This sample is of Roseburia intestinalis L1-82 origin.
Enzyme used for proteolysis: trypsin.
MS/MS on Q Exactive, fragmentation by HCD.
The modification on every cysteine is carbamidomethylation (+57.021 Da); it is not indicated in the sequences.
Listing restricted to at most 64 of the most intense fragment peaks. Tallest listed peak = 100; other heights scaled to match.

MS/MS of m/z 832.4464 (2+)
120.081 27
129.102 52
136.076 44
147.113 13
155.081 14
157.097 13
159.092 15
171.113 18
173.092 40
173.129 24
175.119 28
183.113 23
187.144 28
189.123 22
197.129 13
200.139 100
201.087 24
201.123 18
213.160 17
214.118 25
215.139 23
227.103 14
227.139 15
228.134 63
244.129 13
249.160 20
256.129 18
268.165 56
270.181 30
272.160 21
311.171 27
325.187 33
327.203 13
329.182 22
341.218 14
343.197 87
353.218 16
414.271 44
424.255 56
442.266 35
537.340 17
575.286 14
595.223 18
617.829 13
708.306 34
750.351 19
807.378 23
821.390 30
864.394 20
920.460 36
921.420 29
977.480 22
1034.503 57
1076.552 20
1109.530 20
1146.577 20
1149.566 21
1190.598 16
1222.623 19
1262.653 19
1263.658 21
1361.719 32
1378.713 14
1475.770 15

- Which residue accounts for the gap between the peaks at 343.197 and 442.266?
  Gap: 99.069 | Match: valine (V) | Residue mass: 99.068

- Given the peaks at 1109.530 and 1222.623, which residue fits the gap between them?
  For a gap of 113.093, the match is leucine or isoleucine (L/I), with residue mass 113.084.

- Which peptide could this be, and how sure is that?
  ATIGVIGNGDHNLVNIG
Conf.: 0.99

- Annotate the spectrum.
  b2-H2O at 155.081, y2-H2O at 171.113, b2 at 173.092, y2 at 189.123, b3-H2O at 268.165, IGV internal at 270.181, TIG internal at 272.160, b4-H2O at 325.187, NLV internal at 327.203, b4 at 343.197, a5 at 414.271, b5-H2O at 424.255, b5 at 442.266, b6-H2O at 537.340, b12++ at 575.286, y9-H2O at 920.460, y10-H2O at 1034.503, y11 at 1109.530, b12 at 1149.566, y12 at 1222.623, b13 at 1262.653, b13 iso1 at 1263.658, b14 at 1361.719, y14 at 1378.713, b15 at 1475.770